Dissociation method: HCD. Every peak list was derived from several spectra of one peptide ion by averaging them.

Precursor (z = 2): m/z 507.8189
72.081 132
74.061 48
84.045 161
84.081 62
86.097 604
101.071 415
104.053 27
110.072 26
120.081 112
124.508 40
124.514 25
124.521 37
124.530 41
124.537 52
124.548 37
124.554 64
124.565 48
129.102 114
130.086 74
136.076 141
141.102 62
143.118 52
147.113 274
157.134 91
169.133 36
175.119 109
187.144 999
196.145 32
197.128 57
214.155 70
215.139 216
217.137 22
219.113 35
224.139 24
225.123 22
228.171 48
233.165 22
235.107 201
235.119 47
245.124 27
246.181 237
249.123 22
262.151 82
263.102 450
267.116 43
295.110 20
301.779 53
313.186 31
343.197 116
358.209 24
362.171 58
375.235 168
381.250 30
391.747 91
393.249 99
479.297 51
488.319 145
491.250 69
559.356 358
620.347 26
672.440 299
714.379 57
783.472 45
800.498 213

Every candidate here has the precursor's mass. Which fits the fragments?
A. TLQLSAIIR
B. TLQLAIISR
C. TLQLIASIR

Choice B, TLQLAIISR. How many b and y ions does each candidate match? 6 for A, 9 for B and 7 for C.

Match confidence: confident, 99%
Identified fragments:
- a2, 187.14
- immonium L/I, 86.10
- immonium Q, 101.07
- y5, 559.36
- y6, 672.44
- b2, 215.14
- y7, 800.50
- y3, 375.24
- immonium Q-NH3, 84.05
- y4, 488.32
- b3, 343.20
- y1, 175.12
- y7-H2O²⁺, 391.75
- y2, 262.15
- b2-H2O, 197.13
- a1, 74.06
- y7-NH3, 783.47
- internal-QLA, 313.19
- y2-NH3, 245.12
- y3-NH3, 358.21